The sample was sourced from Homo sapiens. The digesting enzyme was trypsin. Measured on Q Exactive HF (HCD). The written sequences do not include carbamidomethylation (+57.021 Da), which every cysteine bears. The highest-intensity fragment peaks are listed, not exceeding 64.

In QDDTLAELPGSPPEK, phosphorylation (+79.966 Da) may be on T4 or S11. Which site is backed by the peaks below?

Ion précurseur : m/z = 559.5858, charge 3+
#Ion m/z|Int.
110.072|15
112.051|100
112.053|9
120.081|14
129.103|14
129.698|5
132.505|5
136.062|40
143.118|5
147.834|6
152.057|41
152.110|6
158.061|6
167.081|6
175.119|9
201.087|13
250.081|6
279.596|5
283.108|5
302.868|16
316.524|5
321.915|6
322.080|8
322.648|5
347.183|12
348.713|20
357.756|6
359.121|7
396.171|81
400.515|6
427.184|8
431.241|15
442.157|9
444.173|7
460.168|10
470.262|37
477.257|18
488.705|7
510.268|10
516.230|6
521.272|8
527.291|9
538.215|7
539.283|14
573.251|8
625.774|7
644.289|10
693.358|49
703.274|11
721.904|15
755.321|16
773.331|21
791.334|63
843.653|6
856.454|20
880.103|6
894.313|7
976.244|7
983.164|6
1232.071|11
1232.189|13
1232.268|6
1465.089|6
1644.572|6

The position is S11, as in QDDTLAELPGS(+79.97)PPEK. The evidence from y(7)++ at 396.171, b(7) at 773.331 and y(7) at 791.334 fits S11 and not T4.

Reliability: 98%
Fragment matches:
- 129.103: y(1)-H2O
- 322.080: internal PGS(+79.97)
- 347.183: y(7)-H3PO4++
- 359.121: b(3)
- 396.171: y(7)++
- 442.157: b(4)-H2O
- 460.168: b(4)
- 470.262: y(4)
- 539.283: y(5)-H3PO4
- 573.251: b(5)
- 644.289: b(6)
- 693.358: y(7)-H3PO4
- 755.321: b(7)-H2O
- 773.331: b(7)
- 791.334: y(7)